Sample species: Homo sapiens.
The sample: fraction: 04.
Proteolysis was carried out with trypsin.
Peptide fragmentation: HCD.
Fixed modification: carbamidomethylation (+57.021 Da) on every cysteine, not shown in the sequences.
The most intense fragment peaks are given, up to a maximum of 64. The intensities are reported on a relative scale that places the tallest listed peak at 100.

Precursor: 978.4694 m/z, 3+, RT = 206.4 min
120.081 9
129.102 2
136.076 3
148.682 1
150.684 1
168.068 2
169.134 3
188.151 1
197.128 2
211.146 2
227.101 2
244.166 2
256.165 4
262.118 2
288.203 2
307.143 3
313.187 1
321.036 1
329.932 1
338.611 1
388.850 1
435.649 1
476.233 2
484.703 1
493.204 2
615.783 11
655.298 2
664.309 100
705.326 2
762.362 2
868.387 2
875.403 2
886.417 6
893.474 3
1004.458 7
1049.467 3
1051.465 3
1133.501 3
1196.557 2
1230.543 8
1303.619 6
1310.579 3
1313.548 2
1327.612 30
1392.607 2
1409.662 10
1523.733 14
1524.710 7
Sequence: LLSQEEGEYFNVPVPPEGSEANEELR via the M+1 peak (prob. 90%)
Mods: none
Formula: C128H194N32O47
Cleavages seen: 10 of 25
From protein: Protein kinase C beta type (PRKCB, P05771)
Neutral mass: 2932.386 Da (M+1 peak)
Order not fixed by the main ion series: L1-E8, P13-V14, G18-E24, L25-R26
Peak identities: 664.309 (y12++); 1327.612 (y12); 1523.733 (y14); 615.783 (y11++); 1409.662 (b12); 120.081 (imm F); 1230.543 (y11); 1004.458 (y9); 886.417 (b8); 169.134 (int. VP-CO); 1049.467 (b9); 1133.501 (y10); 1310.579 (b11); 136.076 (imm Y); 705.326 (y13-NH3++); 197.128 (int. VP); 1196.557 (b10); 1392.607 (b12-NH3); 288.203 (y2); 762.362 (y14++); 262.118 (int. FN); 655.298 (y12-H2O++); 227.101 (int. PE)